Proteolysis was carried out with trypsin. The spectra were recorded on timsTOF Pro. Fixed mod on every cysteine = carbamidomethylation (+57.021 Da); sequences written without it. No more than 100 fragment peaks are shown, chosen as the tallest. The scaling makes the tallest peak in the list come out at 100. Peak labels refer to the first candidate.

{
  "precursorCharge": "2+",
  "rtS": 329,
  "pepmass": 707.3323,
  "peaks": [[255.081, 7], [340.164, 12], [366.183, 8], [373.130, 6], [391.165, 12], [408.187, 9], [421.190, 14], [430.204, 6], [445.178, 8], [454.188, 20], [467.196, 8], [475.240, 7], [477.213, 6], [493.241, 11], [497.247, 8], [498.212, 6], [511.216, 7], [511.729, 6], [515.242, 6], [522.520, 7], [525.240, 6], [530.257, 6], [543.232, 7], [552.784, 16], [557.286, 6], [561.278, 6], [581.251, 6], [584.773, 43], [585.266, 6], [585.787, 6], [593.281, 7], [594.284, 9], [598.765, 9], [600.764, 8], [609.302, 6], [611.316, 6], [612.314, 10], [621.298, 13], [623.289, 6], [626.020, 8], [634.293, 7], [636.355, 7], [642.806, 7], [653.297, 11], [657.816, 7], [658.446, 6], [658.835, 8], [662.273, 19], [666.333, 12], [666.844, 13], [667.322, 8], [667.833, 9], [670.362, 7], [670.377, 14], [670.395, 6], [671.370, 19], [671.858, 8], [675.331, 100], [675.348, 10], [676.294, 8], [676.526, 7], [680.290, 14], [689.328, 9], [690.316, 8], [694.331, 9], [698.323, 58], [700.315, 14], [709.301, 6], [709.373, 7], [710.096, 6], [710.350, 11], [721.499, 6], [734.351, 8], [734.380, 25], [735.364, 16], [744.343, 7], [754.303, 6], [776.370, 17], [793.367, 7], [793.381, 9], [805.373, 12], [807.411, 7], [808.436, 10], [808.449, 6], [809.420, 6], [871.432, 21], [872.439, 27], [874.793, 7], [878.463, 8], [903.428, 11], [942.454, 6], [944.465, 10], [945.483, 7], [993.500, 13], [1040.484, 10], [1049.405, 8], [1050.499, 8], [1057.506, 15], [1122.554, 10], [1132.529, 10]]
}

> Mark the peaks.
698.323 parent-H2O²⁺ | 584.773 y10-NH3²⁺ | 734.380 y6 | 871.432 y7 | 454.188 b4-H2O | 662.273 b6-H2O | 776.370 b7-NH3 | 1057.506 y9 | 680.290 b6 | 621.298 y5 | 993.500 y9-CH4SO | 493.241 y4 | 903.428 b8-H2O | 1132.529 b10-CH4SO | 1040.484 y9-NH3 | 793.381 b7 | 598.765 b10²⁺ | 543.232 b5 | 593.281 y10²⁺ | 642.806 y11²⁺ | 634.293 b11²⁺ | 515.242 a5 | 525.240 b5-H2O

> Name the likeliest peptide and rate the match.
EVQDAHIQQM[Oxidation]AK 99%

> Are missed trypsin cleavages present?
It has none.

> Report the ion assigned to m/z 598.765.
The peak at m/z 598.765 is assigned to b10²⁺, which represents the first 10 residues (EVQDAHIQQM), charge 2+.

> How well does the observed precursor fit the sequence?
From the calculated m/z, 707.3432, an error of -15.4 ppm follows.